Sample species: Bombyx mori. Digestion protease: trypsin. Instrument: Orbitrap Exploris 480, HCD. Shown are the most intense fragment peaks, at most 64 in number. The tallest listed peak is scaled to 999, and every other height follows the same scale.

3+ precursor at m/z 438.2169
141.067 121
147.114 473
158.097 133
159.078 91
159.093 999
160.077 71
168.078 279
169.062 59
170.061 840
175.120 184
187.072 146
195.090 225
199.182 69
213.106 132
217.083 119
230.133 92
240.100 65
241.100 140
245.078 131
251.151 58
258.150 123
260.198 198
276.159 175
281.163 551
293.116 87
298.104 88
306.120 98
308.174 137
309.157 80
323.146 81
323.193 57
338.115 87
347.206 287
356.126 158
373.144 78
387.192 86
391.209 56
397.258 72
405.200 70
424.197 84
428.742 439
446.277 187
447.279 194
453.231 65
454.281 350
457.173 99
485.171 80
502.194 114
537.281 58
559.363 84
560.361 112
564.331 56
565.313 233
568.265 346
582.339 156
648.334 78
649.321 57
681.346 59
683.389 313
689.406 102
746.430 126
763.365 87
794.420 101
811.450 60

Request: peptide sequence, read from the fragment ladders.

Given a precursor m/z of 438.2169 and a charge of 3+, the neutral mass equals 1311.629 Da.

y series (read from the C-terminus; start 19.018, water plus a proton):
y1 147.114: +128.096 = K
y2 260.198: +113.084 = L/I
y3 397.258: +137.060 = H
y4 454.281: +57.023 = G
y5 582.339: +128.058 = Q
y6 683.389: +101.050 = T
y7 811.450: +128.061 = Q
What is left from the last y ion to MH+: 501.19 = a gap of unknown composition

These singly charged ions give only part of the sequence: <501.19>QTQGHLK. Mass does not tell L from I, so L stands for either.

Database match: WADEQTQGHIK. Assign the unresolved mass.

- WADE: calculated 501.186, observed 501.19
The whole peptide comes to 1311.621 Da, against 1311.629 measured.

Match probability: 99%
Assigned peaks:
y1	147.114
y2	260.198
y3	397.258
y4	454.281
y5	582.339
y6	683.389
y7	811.450
b4	502.194
y5-NH3	565.313
y7-NH3	794.420
a2	230.133
internal GHI	308.174
internal QGH	323.146
internal TQGH	424.197
imm W	159.093